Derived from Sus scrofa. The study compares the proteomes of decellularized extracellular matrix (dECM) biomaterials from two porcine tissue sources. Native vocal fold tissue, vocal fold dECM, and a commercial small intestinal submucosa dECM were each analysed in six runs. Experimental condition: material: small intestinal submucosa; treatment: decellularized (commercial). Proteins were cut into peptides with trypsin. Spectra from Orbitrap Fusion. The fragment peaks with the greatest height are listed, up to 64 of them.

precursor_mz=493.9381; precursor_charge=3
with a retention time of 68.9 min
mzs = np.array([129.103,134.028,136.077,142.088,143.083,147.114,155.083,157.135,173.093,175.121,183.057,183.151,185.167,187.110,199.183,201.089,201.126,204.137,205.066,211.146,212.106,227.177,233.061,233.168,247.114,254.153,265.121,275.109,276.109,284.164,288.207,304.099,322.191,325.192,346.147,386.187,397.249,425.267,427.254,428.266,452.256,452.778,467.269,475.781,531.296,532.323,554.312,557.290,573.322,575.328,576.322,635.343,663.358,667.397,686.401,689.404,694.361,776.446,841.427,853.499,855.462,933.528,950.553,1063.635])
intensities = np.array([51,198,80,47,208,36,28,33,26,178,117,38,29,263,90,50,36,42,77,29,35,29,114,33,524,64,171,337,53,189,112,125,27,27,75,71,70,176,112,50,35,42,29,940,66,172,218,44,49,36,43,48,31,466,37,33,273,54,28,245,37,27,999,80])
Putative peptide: AAC[+58.0055]LLPK[+58.0055]IEHLR (prob. 75%)
Observed mass: 1478.792 Da
Annotated peaks: 950.553 is y7, 475.781 is y7++, 247.114 is internal-C[+58.0055]L-CO, 667.397 is y5, 275.109 is internal-C[+58.0055]L, 853.499 is y6, 554.312 is y4, 143.083 is b2, 284.164 is internal-PK[+58.0055], 175.121 is y1, 425.267 is y3, 532.323 is y8++, 304.099 is b3, 233.061 is internal-AC[+58.0055], 288.207 is y2, 427.254 is y6++, 199.183 is internal-LL-CO, 1063.635 is y8, 205.066 is internal-AC[+58.0055]-CO, 346.147 is internal-AC[+58.0055]L, 397.249 is internal-LPK[+58.0055], 183.151 is internal-LP-CO, 663.358 is internal-PK[+58.0055]IEH, 227.177 is internal-LL, 467.269 is y7-NH3++, 211.146 is internal-LP, 933.528 is y7-NH3